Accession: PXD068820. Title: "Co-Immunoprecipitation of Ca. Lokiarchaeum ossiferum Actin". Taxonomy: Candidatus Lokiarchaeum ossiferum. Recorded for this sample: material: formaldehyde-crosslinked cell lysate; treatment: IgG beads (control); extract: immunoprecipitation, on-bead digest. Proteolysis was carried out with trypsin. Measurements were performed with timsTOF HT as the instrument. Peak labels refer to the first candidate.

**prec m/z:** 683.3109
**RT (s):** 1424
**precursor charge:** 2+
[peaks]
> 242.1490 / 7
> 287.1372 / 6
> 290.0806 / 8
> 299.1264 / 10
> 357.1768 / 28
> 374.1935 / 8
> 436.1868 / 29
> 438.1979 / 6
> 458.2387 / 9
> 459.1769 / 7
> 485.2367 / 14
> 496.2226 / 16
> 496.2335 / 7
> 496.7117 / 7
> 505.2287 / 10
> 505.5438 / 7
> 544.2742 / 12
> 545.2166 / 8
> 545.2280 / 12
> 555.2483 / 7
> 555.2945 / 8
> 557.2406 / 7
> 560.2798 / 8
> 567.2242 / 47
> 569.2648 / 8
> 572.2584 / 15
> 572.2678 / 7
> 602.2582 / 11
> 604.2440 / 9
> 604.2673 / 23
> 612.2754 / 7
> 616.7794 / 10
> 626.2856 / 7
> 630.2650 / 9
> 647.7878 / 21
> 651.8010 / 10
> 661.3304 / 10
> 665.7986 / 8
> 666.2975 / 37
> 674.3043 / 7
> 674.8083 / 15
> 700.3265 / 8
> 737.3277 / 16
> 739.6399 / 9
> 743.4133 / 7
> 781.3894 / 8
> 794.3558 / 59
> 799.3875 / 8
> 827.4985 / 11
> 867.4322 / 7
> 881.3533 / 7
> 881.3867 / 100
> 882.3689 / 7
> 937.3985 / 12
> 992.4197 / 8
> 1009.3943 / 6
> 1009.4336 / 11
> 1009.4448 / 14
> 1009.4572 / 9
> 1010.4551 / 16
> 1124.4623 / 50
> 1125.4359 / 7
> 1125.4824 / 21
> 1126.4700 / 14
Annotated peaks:
b3 242.1490
internal-C(cam)E 290.0806
b4 357.1768
y3 436.1868
b5 485.2367
y9-H2O++ 496.2226
y9-NH3++ 496.7117
y9++ 505.2287
a6 544.2742
b6-NH3 555.2483
y4 567.2242
b6 572.2678
y11++ 612.2754
y12++ 647.7878
y5 666.2975
precursor-H2O++ 674.3043
precursor-NH3++ 674.8083
b8 700.3265
y6 737.3277
b9-H2O 781.3894
y7 794.3558
b9 799.3875
y8 881.3867
y9-NH3 992.4197
y9 1009.4448
y9 isotope 1010.4551
y10 1124.4623
Ranked matches: {"AAVDQSGAVMC(cam)EK": "99%"}
PTMs: carbamidomethylation on C11 | Formula: C54H92N16O21S2 | Calculated mass: 1364.6064 Da | Cleavages seen: 10 of 12 | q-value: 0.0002 | Protein: Acetate--CoA ligase [ADP-forming] II subunit alpha (NEF87_005013, A0ABY6HYW5) | Protein positions: 265-277 | Protein's organism: Candidatus Lokiarchaeum | Residues whose order the peaks leave open: C11-K13